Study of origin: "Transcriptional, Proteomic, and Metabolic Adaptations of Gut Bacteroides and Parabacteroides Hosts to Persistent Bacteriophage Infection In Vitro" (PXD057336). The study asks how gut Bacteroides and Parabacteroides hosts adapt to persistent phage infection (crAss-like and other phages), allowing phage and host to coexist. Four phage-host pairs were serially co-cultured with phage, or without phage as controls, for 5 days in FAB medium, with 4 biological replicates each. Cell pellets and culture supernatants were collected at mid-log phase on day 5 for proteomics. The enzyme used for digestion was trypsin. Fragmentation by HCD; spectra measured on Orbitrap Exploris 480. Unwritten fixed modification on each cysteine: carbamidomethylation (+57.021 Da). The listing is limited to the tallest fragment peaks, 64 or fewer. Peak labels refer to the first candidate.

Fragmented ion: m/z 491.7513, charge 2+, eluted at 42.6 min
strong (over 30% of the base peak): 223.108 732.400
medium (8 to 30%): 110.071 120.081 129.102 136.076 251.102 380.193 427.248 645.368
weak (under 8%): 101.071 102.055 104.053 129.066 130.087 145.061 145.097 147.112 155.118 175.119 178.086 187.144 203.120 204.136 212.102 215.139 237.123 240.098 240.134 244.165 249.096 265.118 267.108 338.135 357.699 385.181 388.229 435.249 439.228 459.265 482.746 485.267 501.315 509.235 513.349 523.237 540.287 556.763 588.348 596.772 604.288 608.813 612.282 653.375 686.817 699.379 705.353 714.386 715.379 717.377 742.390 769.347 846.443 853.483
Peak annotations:
136.076: imm. Y
145.061: internal SG
175.119: y1
223.108: a2
251.102: b2
338.135: b3
357.699: y7-H2O 2+
388.229: y3
439.228: y8-H2O 2+
482.746: precursor-H2O 2+
501.315: y4
588.348: y5
645.368: y6
714.386: y7-H2O
715.379: y7-NH3
732.400: y7
Peptide candidates:
#1 SYSGSLNVR (secure, 99%)
Mods: none
Molecular formula: C41H67N13O15
Precursor mass error: +0.1 ppm
Explained intensity: 58%
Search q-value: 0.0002
Protein: Type II toxin-antitoxin system HicB family antitoxin (DWX27_04740, A0A415NE45)
Residues: 68-76
Species: Bacteroides intestinalis
Measured neutral mass: 981.488 Da